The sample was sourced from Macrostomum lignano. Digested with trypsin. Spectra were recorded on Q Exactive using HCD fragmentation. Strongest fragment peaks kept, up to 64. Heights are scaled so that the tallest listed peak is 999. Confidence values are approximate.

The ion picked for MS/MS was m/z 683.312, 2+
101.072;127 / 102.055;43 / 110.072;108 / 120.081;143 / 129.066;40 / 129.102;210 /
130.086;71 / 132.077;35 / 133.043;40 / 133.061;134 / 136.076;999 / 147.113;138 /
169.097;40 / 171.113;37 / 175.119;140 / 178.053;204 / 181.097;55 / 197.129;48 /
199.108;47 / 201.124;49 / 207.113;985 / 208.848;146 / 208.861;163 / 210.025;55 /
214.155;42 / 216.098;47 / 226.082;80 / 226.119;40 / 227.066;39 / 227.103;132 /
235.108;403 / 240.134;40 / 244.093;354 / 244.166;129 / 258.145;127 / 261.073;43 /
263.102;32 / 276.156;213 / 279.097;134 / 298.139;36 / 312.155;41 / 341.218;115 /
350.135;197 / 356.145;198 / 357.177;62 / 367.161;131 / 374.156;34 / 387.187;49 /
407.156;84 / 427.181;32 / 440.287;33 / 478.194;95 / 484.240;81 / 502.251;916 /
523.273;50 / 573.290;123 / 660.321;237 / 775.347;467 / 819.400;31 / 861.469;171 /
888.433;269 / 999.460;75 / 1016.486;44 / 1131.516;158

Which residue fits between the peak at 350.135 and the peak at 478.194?
Difference 128.059, in line with glutamine (Q) (residue mass 128.059).

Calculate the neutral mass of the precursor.
Take the m/z, subtract 1.00728, multiply what remains by 2, and you get 1364.609 Da.

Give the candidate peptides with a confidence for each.
* AYDQIDSAPEEK	99%

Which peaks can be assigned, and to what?
ion	m/z
y1 +K	147.113
y2 +E	276.156
y4 +PE	502.251
y5 +A	573.290
y6 +S	660.321
y7 +D	775.347
y8 +I	888.433
y9 +Q	1016.486
y10 +D	1131.516
b2 +AY	235.108
b3 +D	350.135
b4 +Q	478.194
y1-H2O	129.102
y1-NH3	130.086
y2-H2O	258.145
y3-H2O	387.187
y4-H2O	484.240
y9-NH3	999.460
a2	207.113
internal-AP	169.097
internal-PE-CO	199.108
internal-DQ-CO	216.098
internal-PE	227.103
internal-DQ	244.093
internal-YD	279.097
internal-APE	298.139
internal-PEE	356.145
internal-DQI	357.177
internal-YDQ	407.156
internal-APEE	427.181
imm. Q	101.072
imm. E	102.055
imm. Y	136.076

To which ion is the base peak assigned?
m/z: 136.076 | Ion: imm. Y | Description: the immonium ion of tyrosine

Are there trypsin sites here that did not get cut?
It has none.

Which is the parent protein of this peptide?
Elongation factor Tu (A0A1I8HY64), residues 73 to 84 (shared; other genes: 1).

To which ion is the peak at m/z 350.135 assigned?
For m/z 350.135, the assignment is b3: the first 3 residues (AYD), charge 1+.